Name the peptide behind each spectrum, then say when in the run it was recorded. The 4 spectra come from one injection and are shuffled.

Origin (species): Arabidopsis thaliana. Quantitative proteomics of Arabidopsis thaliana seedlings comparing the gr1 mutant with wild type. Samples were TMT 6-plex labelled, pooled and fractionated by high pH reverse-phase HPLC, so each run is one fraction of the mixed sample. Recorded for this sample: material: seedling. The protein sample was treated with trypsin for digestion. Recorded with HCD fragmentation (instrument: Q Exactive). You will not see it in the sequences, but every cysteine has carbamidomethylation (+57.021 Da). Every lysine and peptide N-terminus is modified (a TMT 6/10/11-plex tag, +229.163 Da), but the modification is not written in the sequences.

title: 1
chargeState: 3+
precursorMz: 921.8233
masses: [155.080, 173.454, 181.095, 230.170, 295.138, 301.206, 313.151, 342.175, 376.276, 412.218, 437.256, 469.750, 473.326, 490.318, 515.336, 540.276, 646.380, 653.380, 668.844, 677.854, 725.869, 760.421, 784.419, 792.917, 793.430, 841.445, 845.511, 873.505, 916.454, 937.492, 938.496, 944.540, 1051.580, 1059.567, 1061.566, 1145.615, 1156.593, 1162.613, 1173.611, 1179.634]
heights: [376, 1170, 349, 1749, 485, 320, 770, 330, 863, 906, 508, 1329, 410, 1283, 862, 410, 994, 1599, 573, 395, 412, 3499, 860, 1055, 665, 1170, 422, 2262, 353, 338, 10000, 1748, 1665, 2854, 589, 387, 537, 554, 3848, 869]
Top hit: ATLMNIADNPTNVQLPGMYNK (prob. 99%)
Peak labels: 938.496 [y6], 1173.611 [b9], 760.421 [b5], 1059.567 [b8], 873.505 [b6], 230.170 [cleaved tag], 944.540 [b7], 1051.580 [y7], 653.380 [y3], 469.750 [y6^2+], 490.318 [y2], 841.445 [y5], 646.380 [b4], 412.218 [internal PTNV], 1179.634 [y8], 376.276 [y1], 515.336 [b3], 784.419 [y4], 313.151 [internal NPT], 1162.613 [y8-17], 1156.593 [b9-17], 295.138 [internal NPT-18], 845.511 [a6], 540.276 [internal PTNVQ], 1145.615 [a9], 155.080 [internal PG], 342.175 [internal NVQ], 301.206 [b1]
Recorded at 32.6 min

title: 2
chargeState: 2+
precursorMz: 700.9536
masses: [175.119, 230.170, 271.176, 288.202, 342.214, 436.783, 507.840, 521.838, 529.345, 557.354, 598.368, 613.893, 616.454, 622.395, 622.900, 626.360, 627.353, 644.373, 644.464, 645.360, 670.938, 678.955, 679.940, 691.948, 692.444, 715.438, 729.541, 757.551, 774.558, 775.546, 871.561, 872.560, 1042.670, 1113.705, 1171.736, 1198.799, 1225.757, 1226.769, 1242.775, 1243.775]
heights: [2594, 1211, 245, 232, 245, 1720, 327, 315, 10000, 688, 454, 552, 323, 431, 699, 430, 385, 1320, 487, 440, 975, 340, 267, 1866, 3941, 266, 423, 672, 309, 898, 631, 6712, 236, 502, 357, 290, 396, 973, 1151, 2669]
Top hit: GKLN[Deamidated]GIALR (prob. 98%)
Peak labels: 529.345 [y5], 872.560 [b4], 692.444 [precursor-17^2+], 175.119 [y1], 691.948 [precursor-18^2+], 436.783 [b4^2+], 644.373 [y6], 230.170 [cleaved tag], 557.354 [b7^2+], 613.893 [b8^2+], 1113.705 [b7], 729.541 [a3], 627.353 [y6-17], 616.454 [a2], 521.838 [b6^2+], 342.214 [y3-17], 271.176 [y2-17], 1042.670 [b6], 288.202 [y2]
Recorded at 20.2 min

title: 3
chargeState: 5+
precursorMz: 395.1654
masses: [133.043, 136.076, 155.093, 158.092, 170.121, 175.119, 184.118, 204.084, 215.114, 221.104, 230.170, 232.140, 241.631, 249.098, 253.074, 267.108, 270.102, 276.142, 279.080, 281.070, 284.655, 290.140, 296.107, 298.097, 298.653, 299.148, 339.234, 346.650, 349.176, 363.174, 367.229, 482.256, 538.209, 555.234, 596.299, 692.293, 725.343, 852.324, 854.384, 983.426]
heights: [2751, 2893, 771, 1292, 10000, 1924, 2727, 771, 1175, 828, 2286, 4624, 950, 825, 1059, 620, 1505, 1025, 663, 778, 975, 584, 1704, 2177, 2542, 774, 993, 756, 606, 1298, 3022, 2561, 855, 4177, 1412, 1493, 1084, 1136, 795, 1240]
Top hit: HDNEEEHCHCYGR (prob. 99%)
Peak labels: 232.140 [y2], 555.234 [y4], 367.229 [b1], 136.076 [Y immonium], 133.043 [C(cam) immonium], 184.118 [b1^2+], 482.256 [b2], 298.653 [b3^2+], 230.170 [cleaved tag], 298.097 [internal HC], 175.119 [y1], 270.102 [internal HC-28], 692.293 [y5], 596.299 [b3], 363.174 [b4^2+], 158.092 [y1-17], 983.426 [b6], 215.114 [y2-17], 852.324 [y6], 725.343 [b4], 339.234 [a1], 241.631 [b2^2+], 538.209 [y4-17], 249.098 [internal EH-18], 854.384 [b5], 346.650 [y5^2+], 267.108 [internal EH], 290.140 [b3-17^2+]
Recorded at 7.0 min

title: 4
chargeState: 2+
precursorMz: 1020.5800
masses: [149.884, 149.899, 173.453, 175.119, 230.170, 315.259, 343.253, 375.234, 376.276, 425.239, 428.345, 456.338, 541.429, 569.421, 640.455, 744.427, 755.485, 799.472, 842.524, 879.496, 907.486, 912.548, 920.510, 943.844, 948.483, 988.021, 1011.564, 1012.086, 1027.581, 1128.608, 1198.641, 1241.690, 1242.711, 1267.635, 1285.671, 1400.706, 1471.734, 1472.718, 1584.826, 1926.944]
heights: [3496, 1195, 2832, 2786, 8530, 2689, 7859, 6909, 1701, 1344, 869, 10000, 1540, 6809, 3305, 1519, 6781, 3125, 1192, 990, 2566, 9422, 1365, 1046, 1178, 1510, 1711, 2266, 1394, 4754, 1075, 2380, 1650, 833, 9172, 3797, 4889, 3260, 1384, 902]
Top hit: LLIAN[Deamidated]SGNDLPVIDLSR (prob. 99%)
Peak labels: 456.338 [b2], 912.548 [y8], 1285.671 [y12], 230.170 [cleaved tag], 343.253 [b1], 375.234 [y3], 569.421 [b3], 755.485 [b5], 1471.734 [y14], 1128.608 [b9], 1400.706 [y13], 640.455 [b4], 799.472 [y7], 175.119 [y1], 315.259 [a1], 1241.690 [b10], 1011.564 [precursor-18^2+], 541.429 [a3], 1027.581 [y9], 1584.826 [y15], 425.239 [internal DLPV], 842.524 [b6], 1198.641 [y11], 428.345 [a2]
Recorded at 34.0 min